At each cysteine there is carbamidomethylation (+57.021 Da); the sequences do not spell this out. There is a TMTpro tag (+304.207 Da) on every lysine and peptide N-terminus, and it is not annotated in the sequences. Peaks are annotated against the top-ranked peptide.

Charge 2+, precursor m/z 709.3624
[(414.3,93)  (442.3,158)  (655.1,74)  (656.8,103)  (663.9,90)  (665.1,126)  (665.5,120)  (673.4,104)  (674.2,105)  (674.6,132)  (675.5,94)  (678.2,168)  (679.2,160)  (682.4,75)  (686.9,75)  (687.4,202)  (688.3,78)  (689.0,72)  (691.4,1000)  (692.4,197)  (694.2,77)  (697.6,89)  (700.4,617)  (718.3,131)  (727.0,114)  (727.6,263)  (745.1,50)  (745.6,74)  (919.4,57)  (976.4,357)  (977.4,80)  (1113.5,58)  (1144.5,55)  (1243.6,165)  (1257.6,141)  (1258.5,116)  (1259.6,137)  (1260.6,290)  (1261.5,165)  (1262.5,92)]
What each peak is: 919.4 y8 | 976.4 y9 +G | 442.3 b1 +H | 1243.6 b9 | 691.4 b4-H2O | 414.3 a1 | 700.4 prec-H2O++ | 692.4 b4-H2O isotope | 977.4 y9 isotope
Best match: HGPITSACDR (90%)
Modifications: only the fixed ones; Monoisotopic mass: 1416.7104 Da; Error: -0.1 ppm; Intensity explained: 43%; Cleavages seen: 3 of 9; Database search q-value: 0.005; Species: Streptomyces formicae; Measured neutral mass: 1416.710 Da; Stretches of unproven order: P3-D9

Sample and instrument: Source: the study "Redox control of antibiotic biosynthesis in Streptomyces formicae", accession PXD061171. Taxonomy: Streptomyces formicae. Digestion: trypsin. Fragmentation: CID; instrument: Orbitrap Eclipse. Expect fragment mass errors of up to 0.5 m/z.